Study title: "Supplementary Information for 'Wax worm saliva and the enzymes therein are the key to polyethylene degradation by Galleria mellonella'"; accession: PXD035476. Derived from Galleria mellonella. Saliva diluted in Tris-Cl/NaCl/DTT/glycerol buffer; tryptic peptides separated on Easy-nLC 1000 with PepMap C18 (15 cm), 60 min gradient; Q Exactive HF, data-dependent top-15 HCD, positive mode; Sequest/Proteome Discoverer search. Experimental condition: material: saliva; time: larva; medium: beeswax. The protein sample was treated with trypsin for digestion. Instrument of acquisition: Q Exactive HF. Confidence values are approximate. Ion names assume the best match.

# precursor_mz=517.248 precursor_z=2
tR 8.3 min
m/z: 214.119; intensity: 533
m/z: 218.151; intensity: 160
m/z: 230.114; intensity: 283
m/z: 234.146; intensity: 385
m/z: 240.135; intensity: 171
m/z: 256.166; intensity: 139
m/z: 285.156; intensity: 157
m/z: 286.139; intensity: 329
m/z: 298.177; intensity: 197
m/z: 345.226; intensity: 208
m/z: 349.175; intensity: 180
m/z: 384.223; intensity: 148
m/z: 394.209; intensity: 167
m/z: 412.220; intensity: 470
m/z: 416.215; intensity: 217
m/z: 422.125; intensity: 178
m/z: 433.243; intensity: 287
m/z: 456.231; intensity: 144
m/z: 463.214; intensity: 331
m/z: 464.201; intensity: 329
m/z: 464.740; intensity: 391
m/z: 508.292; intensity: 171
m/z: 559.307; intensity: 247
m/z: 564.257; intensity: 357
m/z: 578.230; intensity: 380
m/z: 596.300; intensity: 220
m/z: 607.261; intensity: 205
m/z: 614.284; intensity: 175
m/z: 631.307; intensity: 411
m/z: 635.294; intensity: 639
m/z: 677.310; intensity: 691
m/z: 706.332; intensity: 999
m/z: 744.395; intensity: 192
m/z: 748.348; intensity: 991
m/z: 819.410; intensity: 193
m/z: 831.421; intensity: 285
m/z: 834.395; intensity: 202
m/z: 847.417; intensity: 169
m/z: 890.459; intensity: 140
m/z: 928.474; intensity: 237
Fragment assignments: y2 = 234.146; y3 = 349.175; y4 = 464.201; y6 = 677.310; y7 = 748.348; y8 = 847.417; b3 = 286.139; int AVN = 285.156; int VAVN = 384.223
Proposed peptide: DAVAVNDDSK (prob. 90%)
Share of listed intensity explained: 27%